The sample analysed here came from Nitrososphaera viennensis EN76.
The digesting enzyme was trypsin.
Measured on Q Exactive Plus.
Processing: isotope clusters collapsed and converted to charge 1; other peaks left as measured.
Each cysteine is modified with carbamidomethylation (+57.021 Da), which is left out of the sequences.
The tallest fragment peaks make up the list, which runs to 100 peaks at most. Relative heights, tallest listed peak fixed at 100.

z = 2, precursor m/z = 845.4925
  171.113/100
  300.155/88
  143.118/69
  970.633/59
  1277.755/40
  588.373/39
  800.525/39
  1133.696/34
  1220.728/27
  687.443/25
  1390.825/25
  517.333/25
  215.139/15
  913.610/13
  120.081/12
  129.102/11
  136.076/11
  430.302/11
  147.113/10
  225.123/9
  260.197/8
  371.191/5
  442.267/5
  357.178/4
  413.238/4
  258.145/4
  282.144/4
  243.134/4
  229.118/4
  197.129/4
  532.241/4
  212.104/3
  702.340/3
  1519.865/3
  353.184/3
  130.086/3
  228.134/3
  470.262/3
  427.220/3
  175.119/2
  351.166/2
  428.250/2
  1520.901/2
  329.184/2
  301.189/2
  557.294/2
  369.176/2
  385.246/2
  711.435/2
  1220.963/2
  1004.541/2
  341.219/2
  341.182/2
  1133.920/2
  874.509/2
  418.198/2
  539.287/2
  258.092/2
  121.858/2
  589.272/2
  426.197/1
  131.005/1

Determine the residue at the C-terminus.
K = lysine.

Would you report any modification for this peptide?
No, none to report.

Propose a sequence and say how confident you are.
AVELGSYGILVASGIIK
Reliability: very strong

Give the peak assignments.
171.113 = b2, 300.155 = b3, 143.118 = a2, 970.633 = y10, 1277.755 = y13, 588.373 = y6, 800.525 = y8, 1133.696 = y11, 1220.728 = y12, 687.443 = y7, 1390.825 = y14, 517.333 = y5, 215.139 = internal EL-28, 913.610 = y9, 129.102 = y1-18, 136.076 = Y immonium, 430.302 = y4, 147.113 = y1, 225.123 = internal EL-18, 260.197 = y2, 442.267 = a5, 413.238 = b4, 258.145 = internal LGS, 282.144 = b3-18, 243.134 = internal EL, 229.118 = internal VE, 702.340 = b7-18, 1519.865 = y15, 130.086 = y1-17, 470.262 = b5, 329.184 = internal ASGI, 557.294 = b6, 385.246 = a4, 539.287 = b6-18

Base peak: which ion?
Assignment for m/z 171.113: b2, i.e. the first 2 residues (AV), charge 1+.

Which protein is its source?
Triose-phosphate isomerase (tpiA, A0A060HJH7), residues 191 to 207.

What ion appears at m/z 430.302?
The ion observed at m/z 430.302 is y4. It represents the last 4 residues (GIIK), charge 1+.